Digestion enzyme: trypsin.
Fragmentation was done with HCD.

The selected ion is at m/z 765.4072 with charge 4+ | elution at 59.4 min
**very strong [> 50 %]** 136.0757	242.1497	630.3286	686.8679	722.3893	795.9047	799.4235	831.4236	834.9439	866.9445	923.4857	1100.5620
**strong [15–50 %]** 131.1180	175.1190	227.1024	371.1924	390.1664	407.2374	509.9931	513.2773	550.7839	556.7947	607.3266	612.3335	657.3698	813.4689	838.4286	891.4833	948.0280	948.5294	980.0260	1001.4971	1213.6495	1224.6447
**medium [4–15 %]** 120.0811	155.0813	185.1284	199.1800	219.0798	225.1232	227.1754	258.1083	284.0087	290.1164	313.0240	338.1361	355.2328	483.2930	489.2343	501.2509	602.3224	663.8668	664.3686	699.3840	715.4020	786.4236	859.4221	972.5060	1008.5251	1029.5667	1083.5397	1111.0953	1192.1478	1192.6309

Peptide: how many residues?
27 residues.

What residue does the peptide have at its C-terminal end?
Arginine (R)

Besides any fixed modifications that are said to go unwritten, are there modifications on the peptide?
Yep: oxidation on M14.

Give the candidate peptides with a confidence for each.
LQLQEPEYVLLAAM[Oxidation]ALFSPDRPGVTQR
Estimated confidence: high, 99%
Could also be: -

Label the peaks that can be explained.
120.0811	imm F
136.0757	imm Y
155.0813	int. PG
175.1190	y1
185.1284	int. LA
199.1800	int. LL-CO
219.0798	int. AM[Oxidation]
225.1232	b2-NH3
227.1024	int. EP
227.1754	int. LL
242.1497	b2
258.1083	int. QE
290.1164	int. AAM[Oxidation]
355.2328	b3
371.1924	int. LQE
390.1664	int. PEY
407.2374	y7 2+
483.2930	b4
489.2343	int. PEYV
513.2773	y9 2+
556.7947	y10 2+
602.3224	int. PEYVL
612.3335	b5
630.3286	y11 2+
657.3698	y6
686.8679	y12 2+
715.4020	int. PEYVLL
722.3893	y13 2+
795.9047	y14 2+
799.4235	y15-CH4SO 2+
813.4689	y7
831.4236	y15 2+
834.9439	y16-CH4SO 2+
838.4286	b7
866.9445	y16 2+
891.4833	y17-CH4SO 2+
923.4857	y17 2+
948.0280	y18-CH4SO 2+
948.5294	y18-CH4SO 2+ 13C
980.0260	y18 2+
1001.4971	b8
1008.5251	y9-NH3
1029.5667	y19 2+
1083.5397	b9-NH3
1100.5620	b9
1111.0953	y20 2+
1192.6309	b21-H2O 2+
1213.6495	b10